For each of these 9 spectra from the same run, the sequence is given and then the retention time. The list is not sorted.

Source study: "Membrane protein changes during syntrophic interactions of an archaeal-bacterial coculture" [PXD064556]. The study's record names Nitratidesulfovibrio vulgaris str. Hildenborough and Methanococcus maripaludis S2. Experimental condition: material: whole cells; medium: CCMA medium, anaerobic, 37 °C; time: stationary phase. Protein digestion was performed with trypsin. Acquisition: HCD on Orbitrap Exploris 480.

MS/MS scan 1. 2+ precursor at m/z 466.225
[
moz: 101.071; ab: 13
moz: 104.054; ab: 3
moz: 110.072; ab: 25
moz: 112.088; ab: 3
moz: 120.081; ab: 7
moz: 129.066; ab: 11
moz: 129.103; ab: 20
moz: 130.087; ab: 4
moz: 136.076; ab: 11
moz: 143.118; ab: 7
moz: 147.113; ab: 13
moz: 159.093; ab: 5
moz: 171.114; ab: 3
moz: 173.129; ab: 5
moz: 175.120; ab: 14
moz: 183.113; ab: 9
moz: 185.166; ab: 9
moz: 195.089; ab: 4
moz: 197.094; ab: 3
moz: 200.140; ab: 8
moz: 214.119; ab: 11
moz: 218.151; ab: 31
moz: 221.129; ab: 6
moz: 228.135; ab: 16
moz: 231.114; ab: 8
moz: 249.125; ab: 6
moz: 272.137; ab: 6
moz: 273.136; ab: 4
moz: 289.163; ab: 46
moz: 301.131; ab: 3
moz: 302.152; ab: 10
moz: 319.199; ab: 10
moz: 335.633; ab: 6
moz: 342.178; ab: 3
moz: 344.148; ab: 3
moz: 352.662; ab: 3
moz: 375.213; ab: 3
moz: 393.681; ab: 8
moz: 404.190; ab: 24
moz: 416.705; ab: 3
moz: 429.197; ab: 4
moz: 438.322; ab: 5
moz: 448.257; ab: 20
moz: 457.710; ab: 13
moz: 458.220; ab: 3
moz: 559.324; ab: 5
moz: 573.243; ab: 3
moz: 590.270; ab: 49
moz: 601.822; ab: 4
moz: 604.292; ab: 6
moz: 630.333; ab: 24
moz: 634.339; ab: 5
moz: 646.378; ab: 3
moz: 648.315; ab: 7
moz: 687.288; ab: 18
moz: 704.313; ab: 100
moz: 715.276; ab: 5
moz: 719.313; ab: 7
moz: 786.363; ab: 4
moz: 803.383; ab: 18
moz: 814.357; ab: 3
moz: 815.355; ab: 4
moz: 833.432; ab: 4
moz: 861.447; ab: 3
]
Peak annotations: 101.071 a2, 112.088 R-NH3 immonium, 129.066 b2, 143.118 internal-AV-CO, 159.093 W immonium, 171.114 internal-AV, 175.120 y1, 200.140 a3, 214.119 internal-VN, 228.135 b3, 272.137 y2-NH3, 273.136 internal-NW-CO, 289.163 y2, 301.131 internal-NW, 342.178 b4, 344.148 y5-NH3(2+), 352.662 y5(2+), 393.681 y6-NH3(2+), 404.190 y3, 429.197 y7-NH3(2+), 457.710 parent-NH3(2+), 573.243 y4-NH3, 590.270 y4, 687.288 y5-NH3, 704.313 y5, 786.363 y6-NH3, 803.383 y6
Top hit: GAVNWDNR
ID confidence: very high
Alternative assignments: none found
Retention time: 15.4 min

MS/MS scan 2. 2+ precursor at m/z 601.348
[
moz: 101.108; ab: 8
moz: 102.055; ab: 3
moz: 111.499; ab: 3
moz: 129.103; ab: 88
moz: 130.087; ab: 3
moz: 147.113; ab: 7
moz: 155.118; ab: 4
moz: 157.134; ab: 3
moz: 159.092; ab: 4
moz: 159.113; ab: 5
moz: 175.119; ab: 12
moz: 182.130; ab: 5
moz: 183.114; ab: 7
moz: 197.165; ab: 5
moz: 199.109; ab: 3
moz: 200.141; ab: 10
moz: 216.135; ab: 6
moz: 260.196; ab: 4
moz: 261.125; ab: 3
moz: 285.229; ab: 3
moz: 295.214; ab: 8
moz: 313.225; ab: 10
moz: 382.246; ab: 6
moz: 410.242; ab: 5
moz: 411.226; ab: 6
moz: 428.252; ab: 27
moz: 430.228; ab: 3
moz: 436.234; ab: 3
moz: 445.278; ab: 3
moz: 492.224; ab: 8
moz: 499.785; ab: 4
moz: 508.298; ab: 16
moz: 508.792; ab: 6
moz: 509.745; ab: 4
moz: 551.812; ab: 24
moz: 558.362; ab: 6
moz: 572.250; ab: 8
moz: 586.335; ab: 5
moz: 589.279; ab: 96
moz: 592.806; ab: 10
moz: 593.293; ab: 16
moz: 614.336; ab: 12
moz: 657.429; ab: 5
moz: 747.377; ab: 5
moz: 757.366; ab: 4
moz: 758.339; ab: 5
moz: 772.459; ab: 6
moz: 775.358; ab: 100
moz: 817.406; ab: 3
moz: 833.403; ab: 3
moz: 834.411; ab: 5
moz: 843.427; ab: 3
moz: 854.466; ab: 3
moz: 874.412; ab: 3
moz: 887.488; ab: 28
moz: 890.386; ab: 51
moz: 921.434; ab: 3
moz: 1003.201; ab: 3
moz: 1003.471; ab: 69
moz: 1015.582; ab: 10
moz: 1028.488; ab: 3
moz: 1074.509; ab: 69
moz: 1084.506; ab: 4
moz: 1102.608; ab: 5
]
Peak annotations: 101.108 K immonium, 129.103 y1-H2O, 130.087 y1-NH3, 147.113 y1, 159.113 a2, 260.196 y2, 428.252 y4-NH3, 430.228 b4, 436.234 b8(2+), 445.278 y4, 499.785 y9-NH3(2+), 508.298 y9(2+), 551.812 y10(2+), 558.362 y5, 657.429 y6, 772.459 y7, 887.488 y8, 1015.582 y9, 1102.608 y10
Top hit: VSKDDVLNALK
ID confidence: very high
Alternative assignments: none found
Looks chimeric with: KALDWPGMER (2+, m/z 601.80): 175.119 y1, 200.141 b2, 313.225 b3, 492.224 y4, 589.279 y5, 614.336 b5, 775.358 y6, 890.386 y7, 1003.471 y8, 1028.488 b9, 1074.509 y9
Retention time: 23.5 min

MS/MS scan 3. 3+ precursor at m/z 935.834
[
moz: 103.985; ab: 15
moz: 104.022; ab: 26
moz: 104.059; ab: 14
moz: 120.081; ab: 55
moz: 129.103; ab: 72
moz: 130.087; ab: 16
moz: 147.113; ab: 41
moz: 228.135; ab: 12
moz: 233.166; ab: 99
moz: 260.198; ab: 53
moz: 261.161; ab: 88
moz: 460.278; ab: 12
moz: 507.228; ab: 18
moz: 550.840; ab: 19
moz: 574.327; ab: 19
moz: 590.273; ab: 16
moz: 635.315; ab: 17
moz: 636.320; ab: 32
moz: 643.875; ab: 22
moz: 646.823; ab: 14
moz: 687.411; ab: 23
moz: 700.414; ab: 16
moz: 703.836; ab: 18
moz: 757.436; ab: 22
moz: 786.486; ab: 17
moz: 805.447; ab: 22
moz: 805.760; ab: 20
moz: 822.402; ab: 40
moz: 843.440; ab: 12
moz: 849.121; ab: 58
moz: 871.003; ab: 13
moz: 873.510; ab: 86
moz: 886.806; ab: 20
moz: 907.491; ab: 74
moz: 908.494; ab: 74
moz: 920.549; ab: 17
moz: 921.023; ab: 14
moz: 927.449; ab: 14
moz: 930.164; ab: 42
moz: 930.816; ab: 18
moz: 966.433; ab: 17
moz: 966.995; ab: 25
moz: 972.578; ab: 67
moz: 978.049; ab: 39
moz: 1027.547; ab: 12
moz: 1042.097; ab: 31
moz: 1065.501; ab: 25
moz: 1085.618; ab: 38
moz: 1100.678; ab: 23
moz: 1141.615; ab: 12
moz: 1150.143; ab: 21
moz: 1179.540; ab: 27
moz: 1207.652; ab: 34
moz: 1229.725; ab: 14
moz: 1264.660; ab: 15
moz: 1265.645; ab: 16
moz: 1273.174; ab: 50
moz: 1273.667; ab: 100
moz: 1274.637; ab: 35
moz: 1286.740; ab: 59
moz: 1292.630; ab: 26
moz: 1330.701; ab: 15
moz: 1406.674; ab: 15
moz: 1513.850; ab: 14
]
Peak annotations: 120.081 F immonium, 129.103 y1-H2O, 130.087 y1-NH3, 147.113 y1, 228.135 internal-NI, 233.166 a2, 260.198 y2, 261.161 b2, 460.278 y4, 507.228 b4, 550.840 y10(2+), 574.327 y5, 590.273 b10(2+), 643.875 y12(2+), 646.823 b11(2+), 687.411 y6, 700.414 y13(2+), 703.836 b12(2+), 757.436 y14(2+), 786.486 y7, 849.121 y23(3+), 871.003 y16(2+), 873.510 y8, 886.806 y24(3+), 920.549 y17(2+), 930.164 parent-NH3(3+), 966.433 b8, 966.995 b17(2+), 972.578 y9, 978.049 y18(2+), 1042.097 y19(2+), 1065.501 b9, 1085.618 y20(2+), 1100.678 y10, 1141.615 y21-NH3(2+), 1150.143 y21(2+), 1179.540 b10, 1207.652 y22(2+), 1229.725 y11, 1264.660 b23-H2O(2+), 1273.174 y23(2+), 1273.667 b23(2+), 1274.637 b11-H2O, 1286.740 y12, 1292.630 b11, 1406.674 b12, 1513.850 y14
Top hit: FLMDESKDVNINIGEKVSVLNAEIK
ID confidence: very high
Alternative assignments: none found
Retention time: 34.6 min

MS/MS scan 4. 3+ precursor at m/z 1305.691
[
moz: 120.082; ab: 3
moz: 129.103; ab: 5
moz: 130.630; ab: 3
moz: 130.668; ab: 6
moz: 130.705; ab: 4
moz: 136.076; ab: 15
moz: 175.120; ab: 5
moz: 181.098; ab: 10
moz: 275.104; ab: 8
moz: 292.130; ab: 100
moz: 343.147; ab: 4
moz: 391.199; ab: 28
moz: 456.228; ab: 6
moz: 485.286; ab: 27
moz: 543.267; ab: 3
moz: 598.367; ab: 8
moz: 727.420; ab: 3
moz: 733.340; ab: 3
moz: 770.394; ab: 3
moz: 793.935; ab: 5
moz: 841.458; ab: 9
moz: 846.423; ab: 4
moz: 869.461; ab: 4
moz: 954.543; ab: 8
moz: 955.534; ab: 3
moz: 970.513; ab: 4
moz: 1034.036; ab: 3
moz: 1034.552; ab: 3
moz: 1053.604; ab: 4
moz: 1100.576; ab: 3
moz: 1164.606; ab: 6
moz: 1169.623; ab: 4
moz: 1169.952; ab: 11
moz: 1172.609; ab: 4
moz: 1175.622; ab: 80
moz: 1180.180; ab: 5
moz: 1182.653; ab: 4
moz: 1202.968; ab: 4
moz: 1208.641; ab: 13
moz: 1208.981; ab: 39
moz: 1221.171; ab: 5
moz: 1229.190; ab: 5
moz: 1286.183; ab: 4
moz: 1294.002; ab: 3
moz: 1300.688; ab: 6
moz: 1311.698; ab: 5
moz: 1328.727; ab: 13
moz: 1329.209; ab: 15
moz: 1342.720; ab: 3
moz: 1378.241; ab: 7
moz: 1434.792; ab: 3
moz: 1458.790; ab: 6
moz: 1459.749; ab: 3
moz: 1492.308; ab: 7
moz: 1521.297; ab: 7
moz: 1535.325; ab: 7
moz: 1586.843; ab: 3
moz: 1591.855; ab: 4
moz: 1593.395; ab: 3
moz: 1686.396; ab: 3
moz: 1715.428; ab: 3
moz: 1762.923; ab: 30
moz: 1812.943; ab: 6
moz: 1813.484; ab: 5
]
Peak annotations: 120.082 F immonium, 136.076 Y immonium, 175.120 y1, 275.104 b2-NH3, 292.130 b2, 343.147 internal-PGGM, 391.199 b3, 456.228 internal-PGGML, 485.286 y4, 543.267 internal-PGGMLS, 598.367 y5, 727.420 y6, 733.340 b7, 793.935 y13(2+), 841.458 y7, 846.423 b8, 954.543 y8, 1053.604 y9, 1100.576 y19(2+), 1175.622 y32(3+), 1182.653 y10, 1208.641 y33(3+), 1208.981 y33(3+) isotope, 1221.171 y21(2+), 1311.698 y11, 1378.241 y24(2+), 1434.792 y25(2+), 1535.325 y27(2+), 1591.855 y28(2+), 1762.923 y32(2+), 1812.943 b33-NH3(2+)
Top hit: YQVPGGMLSNLVSQLKEQGALDKFEEVLNEIPNVR
ID confidence: very high
Alternative assignments: none found
Retention time: 55.1 min

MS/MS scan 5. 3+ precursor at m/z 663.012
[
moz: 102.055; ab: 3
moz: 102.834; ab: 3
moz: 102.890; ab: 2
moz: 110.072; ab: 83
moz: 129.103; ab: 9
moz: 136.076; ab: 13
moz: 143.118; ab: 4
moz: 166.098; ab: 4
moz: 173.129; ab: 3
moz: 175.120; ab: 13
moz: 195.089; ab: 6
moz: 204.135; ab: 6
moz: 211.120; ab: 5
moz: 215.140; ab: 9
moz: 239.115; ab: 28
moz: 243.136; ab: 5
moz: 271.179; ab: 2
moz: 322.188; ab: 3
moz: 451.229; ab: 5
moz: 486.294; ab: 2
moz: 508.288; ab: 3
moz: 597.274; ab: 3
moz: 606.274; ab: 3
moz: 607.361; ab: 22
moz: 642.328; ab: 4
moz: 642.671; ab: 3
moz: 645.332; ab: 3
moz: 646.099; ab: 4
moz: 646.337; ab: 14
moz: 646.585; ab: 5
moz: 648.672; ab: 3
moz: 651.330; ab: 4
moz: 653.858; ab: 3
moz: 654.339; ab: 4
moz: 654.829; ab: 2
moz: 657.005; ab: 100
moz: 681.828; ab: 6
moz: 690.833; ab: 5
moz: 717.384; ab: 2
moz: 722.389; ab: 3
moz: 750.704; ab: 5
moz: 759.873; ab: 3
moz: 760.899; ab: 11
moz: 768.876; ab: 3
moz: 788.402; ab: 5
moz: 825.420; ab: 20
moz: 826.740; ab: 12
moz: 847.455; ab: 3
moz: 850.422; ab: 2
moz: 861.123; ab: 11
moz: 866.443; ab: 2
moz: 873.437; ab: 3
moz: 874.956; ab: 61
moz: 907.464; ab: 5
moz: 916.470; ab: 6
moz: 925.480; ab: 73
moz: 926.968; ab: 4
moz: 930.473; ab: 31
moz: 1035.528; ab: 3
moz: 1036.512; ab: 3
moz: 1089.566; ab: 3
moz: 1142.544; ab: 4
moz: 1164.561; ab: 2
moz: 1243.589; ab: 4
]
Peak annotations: 102.055 E immonium, 110.072 H immonium, 136.076 Y immonium, 175.120 y1, 211.120 a2, 239.115 b2, 271.179 y2-NH3, 508.288 y4, 607.361 y5, 657.005 parent-H2O(3+), 681.828 b12-H2O(2+), 690.833 b12(2+), 717.384 y12(2+), 722.389 y6, 759.873 b14-H2O(2+), 760.899 y13(2+), 768.876 b14(2+), 825.420 y14(2+), 866.443 y15-NH3(2+), 874.956 y15(2+), 907.464 y8, 916.470 y16-H2O(2+), 925.480 y16(2+), 1035.528 y9, 1164.561 y10
Top hit: HTVESLREQGQDVGYIR
ID confidence: very high
Alternative assignments: none found
Retention time: 17.2 min

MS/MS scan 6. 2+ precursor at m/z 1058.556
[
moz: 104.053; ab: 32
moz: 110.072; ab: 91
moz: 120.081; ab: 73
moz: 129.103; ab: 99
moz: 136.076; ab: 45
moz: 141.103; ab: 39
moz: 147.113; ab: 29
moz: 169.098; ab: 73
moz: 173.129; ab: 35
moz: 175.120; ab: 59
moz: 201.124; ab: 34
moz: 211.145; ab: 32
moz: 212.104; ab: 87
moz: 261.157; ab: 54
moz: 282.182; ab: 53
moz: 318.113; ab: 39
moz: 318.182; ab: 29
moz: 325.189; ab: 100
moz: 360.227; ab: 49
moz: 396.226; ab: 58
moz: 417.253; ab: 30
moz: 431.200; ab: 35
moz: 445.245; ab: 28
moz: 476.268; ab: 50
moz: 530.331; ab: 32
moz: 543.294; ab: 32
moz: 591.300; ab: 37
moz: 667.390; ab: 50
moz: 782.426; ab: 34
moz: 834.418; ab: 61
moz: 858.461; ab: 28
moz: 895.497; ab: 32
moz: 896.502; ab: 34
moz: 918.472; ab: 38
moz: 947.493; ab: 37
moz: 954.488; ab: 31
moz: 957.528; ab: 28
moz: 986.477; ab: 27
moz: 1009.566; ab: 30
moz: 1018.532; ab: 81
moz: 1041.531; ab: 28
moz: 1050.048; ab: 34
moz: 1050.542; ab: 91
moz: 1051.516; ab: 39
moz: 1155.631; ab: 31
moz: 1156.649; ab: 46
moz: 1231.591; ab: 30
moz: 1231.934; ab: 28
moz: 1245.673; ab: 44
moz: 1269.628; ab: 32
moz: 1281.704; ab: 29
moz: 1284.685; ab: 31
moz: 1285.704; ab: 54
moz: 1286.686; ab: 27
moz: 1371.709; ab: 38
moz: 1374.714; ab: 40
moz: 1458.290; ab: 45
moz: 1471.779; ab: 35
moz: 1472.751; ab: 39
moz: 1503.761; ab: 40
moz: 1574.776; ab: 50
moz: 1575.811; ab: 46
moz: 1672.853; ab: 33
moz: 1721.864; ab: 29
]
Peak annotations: 110.072 H immonium, 120.081 F immonium, 129.103 y1-H2O, 136.076 Y immonium, 141.103 a2, 147.113 y1, 169.098 b2, 261.157 y3, 282.182 b3, 360.227 y4, 417.253 a4, 445.245 b4, 530.331 y6, 667.390 y7, 782.426 y8, 895.497 y9, 896.502 y9 isotope
Top hit: APLYSNWEFLLDHGIVGGK
ID confidence: very high
Alternative assignments: none found
Retention time: 43.3 min

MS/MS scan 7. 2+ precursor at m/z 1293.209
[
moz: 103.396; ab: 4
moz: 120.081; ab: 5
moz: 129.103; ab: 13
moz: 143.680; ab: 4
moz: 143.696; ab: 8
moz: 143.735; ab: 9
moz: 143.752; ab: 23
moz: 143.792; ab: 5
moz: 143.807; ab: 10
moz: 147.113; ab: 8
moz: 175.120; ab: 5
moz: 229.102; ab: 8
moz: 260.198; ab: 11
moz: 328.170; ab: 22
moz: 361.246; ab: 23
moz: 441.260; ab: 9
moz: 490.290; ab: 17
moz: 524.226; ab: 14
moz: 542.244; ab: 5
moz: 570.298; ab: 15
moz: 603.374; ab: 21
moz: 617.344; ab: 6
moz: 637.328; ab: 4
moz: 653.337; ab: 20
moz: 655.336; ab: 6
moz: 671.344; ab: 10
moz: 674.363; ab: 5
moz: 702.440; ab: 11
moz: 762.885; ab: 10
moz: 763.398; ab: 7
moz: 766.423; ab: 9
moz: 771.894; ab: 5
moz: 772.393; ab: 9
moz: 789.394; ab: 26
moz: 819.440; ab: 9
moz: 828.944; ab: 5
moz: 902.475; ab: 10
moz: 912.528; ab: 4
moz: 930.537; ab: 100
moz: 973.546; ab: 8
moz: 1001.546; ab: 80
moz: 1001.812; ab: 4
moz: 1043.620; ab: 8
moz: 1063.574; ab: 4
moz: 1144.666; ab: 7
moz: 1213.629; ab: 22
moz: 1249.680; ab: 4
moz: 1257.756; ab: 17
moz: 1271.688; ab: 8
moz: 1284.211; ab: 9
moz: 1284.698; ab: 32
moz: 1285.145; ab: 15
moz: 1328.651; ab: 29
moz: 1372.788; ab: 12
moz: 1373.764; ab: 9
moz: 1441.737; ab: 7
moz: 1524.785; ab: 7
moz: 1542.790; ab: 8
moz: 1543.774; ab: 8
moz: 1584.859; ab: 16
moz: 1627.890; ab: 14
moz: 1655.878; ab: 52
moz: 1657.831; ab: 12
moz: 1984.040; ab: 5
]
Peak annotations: 120.081 F immonium, 129.103 y1-H2O, 147.113 y1, 229.102 internal-PM, 260.198 y2, 328.170 internal-PMV, 361.246 y3, 490.290 y4, 542.244 internal-PDDIT, 570.298 internal-PMVLE, 603.374 y5, 617.344 b5, 655.336 internal-PDDITI, 671.344 internal-PMVLET, 674.363 b6, 702.440 y6, 762.885 b14-H2O(2+), 771.894 b14(2+), 772.393 b14(2+) isotope, 789.394 b7, 819.440 b15-H2O(2+), 902.475 b8, 912.528 y8-H2O, 930.537 y8, 973.546 a9, 1001.546 b9, 1043.620 y9, 1144.666 y10, 1213.629 b11, 1257.756 y11, 1284.211 parent-H2O(2+), 1284.698 parent-NH3(2+), 1328.651 b12, 1372.788 y12, 1441.737 b13, 1524.785 b14-H2O, 1542.790 b14, 1584.859 y14, 1655.878 b15
Top hit: AFIERGDLVPDDITIPMVLETLK
ID confidence: very high
Alternative assignments: none found
Retention time: 48.7 min

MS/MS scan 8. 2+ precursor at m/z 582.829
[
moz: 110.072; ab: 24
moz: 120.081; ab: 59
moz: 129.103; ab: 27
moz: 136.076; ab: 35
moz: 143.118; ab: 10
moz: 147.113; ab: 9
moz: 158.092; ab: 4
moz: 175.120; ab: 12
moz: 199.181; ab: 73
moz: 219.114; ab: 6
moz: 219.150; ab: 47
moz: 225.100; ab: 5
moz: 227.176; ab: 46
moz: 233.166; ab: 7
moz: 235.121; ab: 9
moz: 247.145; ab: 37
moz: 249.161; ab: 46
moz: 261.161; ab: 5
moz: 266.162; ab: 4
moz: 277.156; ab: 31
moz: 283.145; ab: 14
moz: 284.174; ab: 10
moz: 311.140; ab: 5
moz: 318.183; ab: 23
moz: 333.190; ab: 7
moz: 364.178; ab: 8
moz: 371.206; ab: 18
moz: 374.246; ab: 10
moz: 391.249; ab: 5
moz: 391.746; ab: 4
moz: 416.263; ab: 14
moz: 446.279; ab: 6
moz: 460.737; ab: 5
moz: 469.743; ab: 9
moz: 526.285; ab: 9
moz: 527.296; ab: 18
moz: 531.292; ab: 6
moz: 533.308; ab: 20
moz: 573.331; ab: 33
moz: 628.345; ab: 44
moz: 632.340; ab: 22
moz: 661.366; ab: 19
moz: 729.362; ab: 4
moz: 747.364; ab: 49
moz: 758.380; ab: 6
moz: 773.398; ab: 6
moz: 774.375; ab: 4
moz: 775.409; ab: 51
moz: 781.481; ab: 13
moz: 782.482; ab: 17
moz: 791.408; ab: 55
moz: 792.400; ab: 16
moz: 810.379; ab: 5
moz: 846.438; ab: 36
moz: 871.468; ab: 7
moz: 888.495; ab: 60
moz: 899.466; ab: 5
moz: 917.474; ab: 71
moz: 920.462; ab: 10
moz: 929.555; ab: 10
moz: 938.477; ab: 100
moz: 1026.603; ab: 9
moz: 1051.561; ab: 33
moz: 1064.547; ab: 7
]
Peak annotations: 136.076 Y immonium, 158.092 y1-NH3, 175.120 y1, 249.161 a2, 277.156 b2, 333.190 y3, 446.279 y4, 526.285 y9(2+), 533.308 y5, 632.340 b5, 661.366 y6, 758.380 y7-NH3, 775.409 y7, 871.468 y8-NH3, 888.495 y8, 1051.561 y9
Top hit: IYLNQSLTGR
ID confidence: very high
Alternative assignments: none found
Looks chimeric with: ILFYTGVSHK (2+, m/z 582.83): 147.113 y1, 227.176 b2, 284.174 y2, 371.206 y3, 374.246 b3, 527.296 y5, 628.345 y6, 791.408 y7, 938.477 y8
Retention time: 23.2 min

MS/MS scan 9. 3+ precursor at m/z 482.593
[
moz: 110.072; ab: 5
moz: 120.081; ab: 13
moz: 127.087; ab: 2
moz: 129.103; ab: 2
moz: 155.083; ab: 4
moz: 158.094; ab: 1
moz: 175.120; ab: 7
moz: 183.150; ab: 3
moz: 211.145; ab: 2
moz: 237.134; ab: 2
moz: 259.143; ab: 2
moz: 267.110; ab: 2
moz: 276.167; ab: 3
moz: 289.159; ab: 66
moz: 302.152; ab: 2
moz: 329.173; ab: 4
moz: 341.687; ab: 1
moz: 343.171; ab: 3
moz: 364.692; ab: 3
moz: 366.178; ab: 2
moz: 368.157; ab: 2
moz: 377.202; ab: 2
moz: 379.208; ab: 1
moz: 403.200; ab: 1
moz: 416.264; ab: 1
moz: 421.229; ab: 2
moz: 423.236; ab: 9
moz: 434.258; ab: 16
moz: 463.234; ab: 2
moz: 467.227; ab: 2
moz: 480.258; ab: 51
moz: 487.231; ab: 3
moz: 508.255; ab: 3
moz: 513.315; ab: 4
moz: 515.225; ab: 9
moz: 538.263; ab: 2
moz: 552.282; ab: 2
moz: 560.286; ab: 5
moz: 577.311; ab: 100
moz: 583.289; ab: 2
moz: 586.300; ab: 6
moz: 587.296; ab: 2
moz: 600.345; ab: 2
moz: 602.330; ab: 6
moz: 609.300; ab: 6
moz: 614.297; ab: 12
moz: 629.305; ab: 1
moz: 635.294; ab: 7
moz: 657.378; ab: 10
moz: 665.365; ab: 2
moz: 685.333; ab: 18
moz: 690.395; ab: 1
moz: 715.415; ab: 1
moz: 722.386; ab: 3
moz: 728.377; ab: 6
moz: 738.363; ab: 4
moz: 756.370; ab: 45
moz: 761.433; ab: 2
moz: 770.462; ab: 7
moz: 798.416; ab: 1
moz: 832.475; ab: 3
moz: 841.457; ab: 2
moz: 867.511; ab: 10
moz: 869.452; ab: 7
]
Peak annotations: 110.072 H immonium, 120.081 F immonium, 127.087 internal-PG-CO, 155.083 internal-PG, 158.094 y1-NH3, 175.120 y1, 183.150 internal-LP-CO, 211.145 internal-LP, 237.134 internal-HV, 259.143 y2-NH3, 267.110 internal-EH, 276.167 y2, 289.159 y5(2+), 302.152 internal-PGF, 343.171 b6(2+), 366.178 internal-EHV, 368.157 internal-TEH, 379.208 internal-HVAA, 403.200 internal-PGFT, 423.236 y3, 463.234 y4-NH3, 467.227 internal-TEHV, 480.258 y4, 487.231 a4, 515.225 b4, 560.286 y5-NH3, 577.311 y5, 586.300 a5, 614.297 b5, 685.333 b6, 690.395 y6, 728.377 a7, 738.363 b7-H2O, 756.370 b7, 761.433 y7, 832.475 y8, 841.457 a8, 869.452 b8
Top hit: FTEHVAALPGFTR
ID confidence: very high
Alternative assignments: none found
Retention time: 26.4 min